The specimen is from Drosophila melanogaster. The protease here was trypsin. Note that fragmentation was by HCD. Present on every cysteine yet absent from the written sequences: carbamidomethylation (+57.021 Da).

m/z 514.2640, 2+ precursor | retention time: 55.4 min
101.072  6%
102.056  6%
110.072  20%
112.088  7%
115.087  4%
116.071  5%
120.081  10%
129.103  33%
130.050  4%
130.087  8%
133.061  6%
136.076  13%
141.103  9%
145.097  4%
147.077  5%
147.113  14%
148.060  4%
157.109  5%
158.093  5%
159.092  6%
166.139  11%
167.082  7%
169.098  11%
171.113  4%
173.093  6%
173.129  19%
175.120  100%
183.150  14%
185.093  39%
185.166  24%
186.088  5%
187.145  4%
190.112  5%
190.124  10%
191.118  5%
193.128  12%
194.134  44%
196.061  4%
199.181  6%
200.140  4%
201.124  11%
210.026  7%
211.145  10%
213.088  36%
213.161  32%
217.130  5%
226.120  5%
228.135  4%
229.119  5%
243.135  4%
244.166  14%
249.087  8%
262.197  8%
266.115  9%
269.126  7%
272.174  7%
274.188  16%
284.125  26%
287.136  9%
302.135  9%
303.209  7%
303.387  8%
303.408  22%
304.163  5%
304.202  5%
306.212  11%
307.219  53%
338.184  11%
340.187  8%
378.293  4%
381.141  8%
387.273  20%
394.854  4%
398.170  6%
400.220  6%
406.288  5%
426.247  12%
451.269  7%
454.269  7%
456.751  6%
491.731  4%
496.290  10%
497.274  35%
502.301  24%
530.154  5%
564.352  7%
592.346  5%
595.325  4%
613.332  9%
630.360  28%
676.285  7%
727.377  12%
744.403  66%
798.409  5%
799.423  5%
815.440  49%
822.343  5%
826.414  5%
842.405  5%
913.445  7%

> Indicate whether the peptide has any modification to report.
No, none to report.

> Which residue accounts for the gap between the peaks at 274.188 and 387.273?
Between the peaks lies a gap of 113.085, matching leucine or isoleucine (L/I), for which the residue mass is 113.084.

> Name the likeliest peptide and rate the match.
DPANQDIVR [0.99]

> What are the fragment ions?
- y1, 175.120
- y6, 744.403
- y7, 815.440
- a2, 185.093
- b2, 213.088
- y5, 630.360
- b3, 284.125
- y4, 502.301
- y3, 387.273
- y2, 274.188
- y6-NH3, 727.377
- y5-NH3, 613.332
- b3-H2O, 266.115
- b4-NH3, 381.141
- imm R-NH3, 112.088
- imm Q, 101.072
- b4, 398.170
- y8++, 456.751
- y1-H2O, 157.109
- y7-NH3, 798.409
- y1-NH3, 158.093

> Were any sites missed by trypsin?
None were missed.

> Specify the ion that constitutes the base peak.
The identity of the m/z 175.120 peak is y1: the last residue (R), charge 1+.

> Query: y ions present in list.
y1, y2, y3, y4, y5, y6, y7 and y8.

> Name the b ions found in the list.
b2, b3 and b4.